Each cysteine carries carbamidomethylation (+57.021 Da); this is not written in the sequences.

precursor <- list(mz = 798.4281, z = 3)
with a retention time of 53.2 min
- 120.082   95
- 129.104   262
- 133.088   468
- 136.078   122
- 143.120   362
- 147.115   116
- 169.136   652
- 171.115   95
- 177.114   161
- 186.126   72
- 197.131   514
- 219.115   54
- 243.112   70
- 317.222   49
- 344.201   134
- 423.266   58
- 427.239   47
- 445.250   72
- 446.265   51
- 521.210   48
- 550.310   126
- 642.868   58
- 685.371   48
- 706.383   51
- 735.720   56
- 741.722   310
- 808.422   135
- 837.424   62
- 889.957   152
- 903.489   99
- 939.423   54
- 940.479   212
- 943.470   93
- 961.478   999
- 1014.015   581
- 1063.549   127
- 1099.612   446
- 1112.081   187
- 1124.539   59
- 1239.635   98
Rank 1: GIPVFTYSEDGKPVTNLEEAVK, probability 90%
Modifications: none
Mass error: +19.3 ppm
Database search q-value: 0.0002
From protein: ABC transporter permease subunit (RAK27_10385, A0AAW9JQU6)
Taxon: Carnobacterium maltaromaticum
Stretches of unproven order: G1-I2, S8-D10, G11-K12, P13-V14, T15-E18, A20-V21
Fragment assignments: F immonium = 120.082 | y1-H2O+ = 129.104 | Y immonium = 136.078 | a2+ = 143.120 | y1+ = 147.115 | internal PV-CO = 169.136 | b2+ = 171.115 | internal GK = 186.126 | internal PV = 197.131 | y3+ = 317.222 | internal PVF = 344.201 | internal PVFT = 445.250 | y4+ = 446.265 | y10++ = 550.310 | y12++ = 642.868 | y20+++ = 741.722 | y15++ = 808.422 | y16++ = 889.957 | y8+ = 903.489 | y17++ = 940.479 | y18++ = 1014.015 | y19++ = 1063.549 | y10+ = 1099.612 | y20++ = 1112.081

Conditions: Sample details: material: bacterial cells; medium: meat simulation medium; time: exponential growth phase. The peptides come from proteins digested with trypsin. Spectra were acquired by HCD fragmentation; the instrument was Q Exactive HF-X.